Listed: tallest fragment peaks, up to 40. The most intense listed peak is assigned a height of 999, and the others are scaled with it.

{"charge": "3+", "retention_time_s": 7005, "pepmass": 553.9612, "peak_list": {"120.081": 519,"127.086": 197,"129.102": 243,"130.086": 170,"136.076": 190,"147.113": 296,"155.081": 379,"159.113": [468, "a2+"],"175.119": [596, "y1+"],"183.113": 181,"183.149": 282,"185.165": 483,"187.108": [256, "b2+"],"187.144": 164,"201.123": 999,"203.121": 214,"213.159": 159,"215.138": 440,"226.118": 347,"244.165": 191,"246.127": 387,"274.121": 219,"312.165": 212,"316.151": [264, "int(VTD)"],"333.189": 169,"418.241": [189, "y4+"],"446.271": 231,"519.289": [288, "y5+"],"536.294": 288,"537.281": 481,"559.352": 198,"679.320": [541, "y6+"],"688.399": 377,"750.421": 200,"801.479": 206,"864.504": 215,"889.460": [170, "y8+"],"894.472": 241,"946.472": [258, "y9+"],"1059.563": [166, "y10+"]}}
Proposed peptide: SVTDVVIGPLC(+57.02)TSVGR (99%)
Share of listed intensity explained: 26%
Protein: Caveolin-2 (Cav2, Q9WVC3)
Residues: 135-150
Observed mass: 1658.862 Da
Order not shown by the fragments: S1-V2, T3-V6, P9-L10, S13-G15

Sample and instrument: Sample origin: Mus musculus. Sample conditions: material: inferior vena cava tissue; time: postoperative day 7. Digestion was done with trypsin. MS instrument: Q Exactive HF.